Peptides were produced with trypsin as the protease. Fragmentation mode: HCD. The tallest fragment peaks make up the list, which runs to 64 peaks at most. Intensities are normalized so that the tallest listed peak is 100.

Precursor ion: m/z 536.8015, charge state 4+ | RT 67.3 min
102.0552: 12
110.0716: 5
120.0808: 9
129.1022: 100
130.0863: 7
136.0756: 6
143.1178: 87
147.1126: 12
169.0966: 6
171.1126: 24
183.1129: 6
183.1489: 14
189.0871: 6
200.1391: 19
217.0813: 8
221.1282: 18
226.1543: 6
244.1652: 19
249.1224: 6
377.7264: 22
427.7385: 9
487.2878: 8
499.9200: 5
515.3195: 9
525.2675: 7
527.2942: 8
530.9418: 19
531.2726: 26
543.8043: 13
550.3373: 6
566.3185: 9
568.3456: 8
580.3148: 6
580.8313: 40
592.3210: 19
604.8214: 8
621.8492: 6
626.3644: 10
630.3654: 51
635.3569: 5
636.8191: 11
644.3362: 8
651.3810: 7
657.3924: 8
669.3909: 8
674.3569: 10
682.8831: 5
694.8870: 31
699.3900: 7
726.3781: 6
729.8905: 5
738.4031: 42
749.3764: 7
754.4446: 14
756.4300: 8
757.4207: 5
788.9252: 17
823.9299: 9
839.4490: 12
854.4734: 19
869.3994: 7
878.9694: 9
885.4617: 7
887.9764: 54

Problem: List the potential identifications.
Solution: GLAKPTTSEVMLERQRSLK, 0.99

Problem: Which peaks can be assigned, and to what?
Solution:
102.0552  E immonium
129.1022  y1-H2O
130.0863  y1-NH3
143.1178  a2
147.1126  y1
171.1126  b2
189.0871  int TS
200.1391  int AK
217.0813  int SE
226.1543  int KP
527.2942  int LERQ
550.3373  b6-H2O
568.3456  b6
580.8313  y9²⁺
592.3210  y15³⁺
621.8492  y10-NH3²⁺
630.3654  y10²⁺
651.3810  b7-H2O
669.3909  b7
694.8870  y11²⁺
729.8905  y12-NH3²⁺
738.4031  y12²⁺
756.4300  b8
788.9252  y13²⁺
839.4490  y14²⁺
878.9694  y15-H2O²⁺
885.4617  b9
887.9764  y15²⁺

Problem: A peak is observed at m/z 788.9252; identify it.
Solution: Peak at m/z 788.9252, assigned y13²⁺: the last 13 residues (TSEVMLERQRSLK), charge 2+.

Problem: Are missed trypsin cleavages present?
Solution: Count: 2. Location: after R14 and R16.

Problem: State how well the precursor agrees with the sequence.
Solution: Error -0.7 ppm vs. calculated m/z 536.8019.

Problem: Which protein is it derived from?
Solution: NUAK family SNF1-like kinase 1 (NUAK1, O60285), residues 351 to 369.